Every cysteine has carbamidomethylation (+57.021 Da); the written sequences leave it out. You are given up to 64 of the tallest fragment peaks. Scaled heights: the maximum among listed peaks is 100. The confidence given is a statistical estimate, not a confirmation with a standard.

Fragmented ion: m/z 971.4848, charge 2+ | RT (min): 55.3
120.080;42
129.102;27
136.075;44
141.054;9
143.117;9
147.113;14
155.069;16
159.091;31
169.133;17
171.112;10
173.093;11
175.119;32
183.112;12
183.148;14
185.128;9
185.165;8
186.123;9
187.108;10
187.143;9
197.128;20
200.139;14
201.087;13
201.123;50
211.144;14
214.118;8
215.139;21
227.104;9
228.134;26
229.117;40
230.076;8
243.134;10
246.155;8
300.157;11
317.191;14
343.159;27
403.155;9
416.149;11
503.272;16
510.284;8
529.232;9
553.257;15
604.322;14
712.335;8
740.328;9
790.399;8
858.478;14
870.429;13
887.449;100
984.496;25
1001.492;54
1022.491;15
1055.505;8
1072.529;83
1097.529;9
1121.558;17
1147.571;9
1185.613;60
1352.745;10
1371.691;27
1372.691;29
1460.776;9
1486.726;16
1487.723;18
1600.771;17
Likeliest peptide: EVLNDWLANPWTWAAR
Confidence in the match: 0.99
Formula: C91H128N24O24; Monoisotopic mass: 1940.9533 Da; Share of listed intensity explained: 59%; Bond coverage: 14 of 15; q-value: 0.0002; Measured neutral mass: 1940.955 Da; Stretches of unproven order: E1-V2
Fragment ions: y1 175.119; y2 246.155; y3 317.191; y4 503.272; y5 604.322; y6 790.399; y7 887.449; y8 1001.492; y9 1072.529; y10 1185.613; y11 1371.691; y12 1486.726; y13 1600.771; b2 229.117; b7 870.429; b9 1055.505; b5-H2O 553.257; b6-NH3 740.328; a2 201.123; int LA 185.128; int LN-CO 200.139; int LN 228.134; int ND 230.076; int LND 343.159; W immonium 159.091; y11 13C 1372.691; y12 13C 1487.723

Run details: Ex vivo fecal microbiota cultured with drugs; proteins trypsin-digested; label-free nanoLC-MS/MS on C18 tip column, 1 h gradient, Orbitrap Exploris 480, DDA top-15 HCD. Experimental condition: organism: human gut metagenome; material: feces (ex vivo cultured gut microbiota). Digestion enzyme: trypsin. Recorded with HCD fragmentation (instrument: Orbitrap Exploris 480).